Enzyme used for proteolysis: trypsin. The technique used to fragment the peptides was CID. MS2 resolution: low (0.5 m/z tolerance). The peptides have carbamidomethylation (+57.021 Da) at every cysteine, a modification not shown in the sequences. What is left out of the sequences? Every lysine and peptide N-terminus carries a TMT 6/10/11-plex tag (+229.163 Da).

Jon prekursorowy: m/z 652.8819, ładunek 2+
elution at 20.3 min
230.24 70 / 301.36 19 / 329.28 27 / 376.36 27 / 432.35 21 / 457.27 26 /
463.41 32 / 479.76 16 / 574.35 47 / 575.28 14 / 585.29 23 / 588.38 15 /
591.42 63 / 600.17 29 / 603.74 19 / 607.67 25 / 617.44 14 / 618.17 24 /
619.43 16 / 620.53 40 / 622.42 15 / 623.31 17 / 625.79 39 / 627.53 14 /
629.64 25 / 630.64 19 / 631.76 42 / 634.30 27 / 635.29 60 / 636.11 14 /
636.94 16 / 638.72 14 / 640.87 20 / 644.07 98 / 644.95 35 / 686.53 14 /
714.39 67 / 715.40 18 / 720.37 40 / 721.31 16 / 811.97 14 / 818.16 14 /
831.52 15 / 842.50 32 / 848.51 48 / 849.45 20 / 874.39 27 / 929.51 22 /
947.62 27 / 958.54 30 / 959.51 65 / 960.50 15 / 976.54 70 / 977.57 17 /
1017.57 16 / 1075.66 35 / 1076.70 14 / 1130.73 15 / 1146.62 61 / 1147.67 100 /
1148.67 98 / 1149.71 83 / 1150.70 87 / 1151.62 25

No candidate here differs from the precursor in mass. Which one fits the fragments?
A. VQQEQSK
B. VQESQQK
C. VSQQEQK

The peptide is VQQEQSK (A). Count of matched b and y ions: 12 for A, 6 for B and 4 for C.

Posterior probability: 99%
Ions assigned:
  376.36 y1+
  463.41 y2+
  591.42 y3+
  720.37 y4+
  848.51 y5+
  976.54 y6+
  329.28 b1+
  457.27 b2+
  585.29 b3+
  714.39 b4+
  842.50 b5+
  929.51 b6+
  831.52 y5-NH3+
  958.54 y6-H2O+
  301.36 a1+
  644.07 p-H2O++
  715.40 b4+ iso1
  721.31 y4+ iso1
  849.45 y5+ iso1
  977.57 y6+ iso1